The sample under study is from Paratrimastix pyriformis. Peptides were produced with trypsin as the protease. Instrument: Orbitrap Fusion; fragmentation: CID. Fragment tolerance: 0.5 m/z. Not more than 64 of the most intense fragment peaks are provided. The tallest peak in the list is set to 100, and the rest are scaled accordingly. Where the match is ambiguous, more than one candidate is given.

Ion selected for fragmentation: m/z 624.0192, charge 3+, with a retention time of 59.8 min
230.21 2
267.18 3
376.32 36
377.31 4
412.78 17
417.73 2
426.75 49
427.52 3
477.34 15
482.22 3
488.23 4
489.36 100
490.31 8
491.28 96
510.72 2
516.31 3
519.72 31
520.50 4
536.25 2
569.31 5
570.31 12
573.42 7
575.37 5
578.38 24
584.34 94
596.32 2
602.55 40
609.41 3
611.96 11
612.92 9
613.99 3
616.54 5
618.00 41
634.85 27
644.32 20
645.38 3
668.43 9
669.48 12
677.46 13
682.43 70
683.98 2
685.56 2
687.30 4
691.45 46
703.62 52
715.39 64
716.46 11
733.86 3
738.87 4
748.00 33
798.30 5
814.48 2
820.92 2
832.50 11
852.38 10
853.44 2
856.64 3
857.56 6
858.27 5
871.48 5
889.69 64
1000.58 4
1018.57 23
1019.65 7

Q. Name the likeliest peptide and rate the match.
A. [TMT6plex]-SAGAGAAHEGETIIK[TMT6plex]
Confidence: 99%
Lower-ranked matches: nothing close

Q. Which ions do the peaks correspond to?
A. 376.32 is y1; 489.36 is y2; 602.55 is y3; 703.62 is y4; 832.50 is y5; 889.69 is y6; 1018.57 is y7; 578.38 is y8²⁺; 516.31 is b4; 573.42 is b5; 644.32 is b6; 715.39 is b7; 852.38 is b8; 426.75 is b8²⁺; 491.28 is b9²⁺; 519.72 is b10²⁺; 584.34 is b11²⁺; 634.85 is b12²⁺; 691.45 is b13²⁺; 748.00 is b14²⁺; 871.48 is y6-H2O; 1000.58 is y7-H2O; 417.73 is b8-H2O²⁺; 482.22 is b9-H2O²⁺; 510.72 is b10-H2O²⁺; 682.43 is b13-H2O²⁺; 738.87 is b14-H2O²⁺; 618.00 is parent-H2O³⁺; 377.31 is y1 isotope; 490.31 is y2 isotope; 645.38 is b6 isotope; 716.46 is b7 isotope; 853.44 is b8 isotope; 1019.65 is y7 isotope

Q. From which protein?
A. ERBB-3 BINDING PROTEIN 1 (PAPYR_8289, A0ABQ8UAZ9), residues 142 to 156.